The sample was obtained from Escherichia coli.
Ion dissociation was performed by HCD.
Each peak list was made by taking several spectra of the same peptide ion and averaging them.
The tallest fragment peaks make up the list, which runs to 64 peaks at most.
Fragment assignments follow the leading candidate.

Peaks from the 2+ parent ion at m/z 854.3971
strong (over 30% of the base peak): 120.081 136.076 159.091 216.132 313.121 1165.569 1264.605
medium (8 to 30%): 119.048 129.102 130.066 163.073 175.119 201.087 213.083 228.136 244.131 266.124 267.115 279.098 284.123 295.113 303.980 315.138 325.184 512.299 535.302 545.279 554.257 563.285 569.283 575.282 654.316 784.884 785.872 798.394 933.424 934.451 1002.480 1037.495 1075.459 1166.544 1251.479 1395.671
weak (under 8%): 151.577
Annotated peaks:
313.121,y2 +YM
228.136,b2 +LN
325.184,b3 +P
563.285,b5 +TH
1002.480,b9
1165.569,b10 +Y
1264.605,b11 +V
1395.671,b12 +M
295.113,y2-18
545.279,b5-18
535.302,a5
136.076,Y immonium
Suggested sequence: LNPTHPNIDYVMYM (99%)
PTMs: none; Molecular formula: C77H114N18O22S2; Calculated mass: 1706.7796 Da; Bonds covered: 7 of 13; Protein match: Outer membrane protein assembly factor BamD (bamD, P0AC02); Species: Escherichia coli